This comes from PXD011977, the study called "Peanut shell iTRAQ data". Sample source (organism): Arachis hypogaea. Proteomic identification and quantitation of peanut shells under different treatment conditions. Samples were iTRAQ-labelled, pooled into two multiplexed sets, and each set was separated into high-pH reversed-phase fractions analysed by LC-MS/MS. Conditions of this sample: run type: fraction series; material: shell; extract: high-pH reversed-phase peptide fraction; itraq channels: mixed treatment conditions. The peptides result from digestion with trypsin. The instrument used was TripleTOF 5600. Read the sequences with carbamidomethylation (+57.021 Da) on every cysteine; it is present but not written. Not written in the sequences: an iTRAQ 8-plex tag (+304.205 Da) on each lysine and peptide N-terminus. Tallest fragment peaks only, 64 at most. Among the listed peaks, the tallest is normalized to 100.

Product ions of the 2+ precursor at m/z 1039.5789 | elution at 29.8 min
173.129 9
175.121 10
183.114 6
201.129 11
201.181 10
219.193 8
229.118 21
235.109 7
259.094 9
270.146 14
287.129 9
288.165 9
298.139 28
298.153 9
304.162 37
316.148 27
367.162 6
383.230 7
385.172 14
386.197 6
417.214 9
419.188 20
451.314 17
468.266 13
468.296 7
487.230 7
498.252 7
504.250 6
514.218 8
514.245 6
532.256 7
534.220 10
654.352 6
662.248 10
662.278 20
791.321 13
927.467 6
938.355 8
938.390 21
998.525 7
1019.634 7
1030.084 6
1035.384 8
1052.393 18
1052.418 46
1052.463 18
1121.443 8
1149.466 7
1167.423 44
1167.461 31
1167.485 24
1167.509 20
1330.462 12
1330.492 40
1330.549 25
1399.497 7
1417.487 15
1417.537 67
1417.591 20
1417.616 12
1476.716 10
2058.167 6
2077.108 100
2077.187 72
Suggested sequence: YWLCAATEQSIK
Conf.: probable, 90%
Alternative assignments: none close
Modified residues: only the fixed ones; Chemical formula: C80[13C]14H148N22[15N]2O26S; Calculated mass: 2077.1128 Da; Precursor mass error: +14.7 ppm; Matched intensity: 3%; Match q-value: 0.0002; Protein's organism: Arachis hypogaea; Neutral mass: 2077.143 Da
Fragment annotation: 451.31 (y1), 998.53 (b5), 927.47 (b4), 654.35 (b2)